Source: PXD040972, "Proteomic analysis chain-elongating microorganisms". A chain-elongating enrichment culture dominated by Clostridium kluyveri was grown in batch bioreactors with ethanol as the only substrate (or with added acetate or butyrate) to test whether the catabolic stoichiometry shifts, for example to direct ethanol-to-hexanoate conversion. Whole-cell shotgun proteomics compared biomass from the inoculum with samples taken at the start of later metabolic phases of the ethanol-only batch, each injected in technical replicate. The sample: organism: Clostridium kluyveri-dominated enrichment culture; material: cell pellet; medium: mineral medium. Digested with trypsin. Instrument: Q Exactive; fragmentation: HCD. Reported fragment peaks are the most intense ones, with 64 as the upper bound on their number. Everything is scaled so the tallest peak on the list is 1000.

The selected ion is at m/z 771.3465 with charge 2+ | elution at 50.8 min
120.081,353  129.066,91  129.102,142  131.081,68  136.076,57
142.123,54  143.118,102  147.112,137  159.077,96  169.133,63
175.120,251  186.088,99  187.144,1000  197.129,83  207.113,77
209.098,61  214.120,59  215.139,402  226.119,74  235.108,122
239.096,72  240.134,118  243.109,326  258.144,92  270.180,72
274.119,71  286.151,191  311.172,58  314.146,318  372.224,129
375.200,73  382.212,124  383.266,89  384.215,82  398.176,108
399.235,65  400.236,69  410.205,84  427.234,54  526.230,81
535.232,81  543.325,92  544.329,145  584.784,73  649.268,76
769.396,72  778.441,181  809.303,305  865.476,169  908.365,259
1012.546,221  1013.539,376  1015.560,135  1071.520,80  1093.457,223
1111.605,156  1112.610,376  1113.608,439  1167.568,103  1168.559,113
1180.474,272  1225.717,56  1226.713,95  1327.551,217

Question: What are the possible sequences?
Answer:
1. TIFSGQVC(+57.02)NC(+57.02)AER: 99%

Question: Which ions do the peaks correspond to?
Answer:
- 120.081: imm(F)
- 175.120: y(1)
- 187.144: a(2)
- 197.129: b(2)-H2O
- 215.139: b(2)
- 286.151: y(2)-H2O
- 375.200: y(3)
- 535.232: y(4)
- 649.268: y(5)
- 809.303: y(6)
- 908.365: y(7)
- 1093.457: y(9)
- 1180.474: y(10)
- 1327.551: y(11)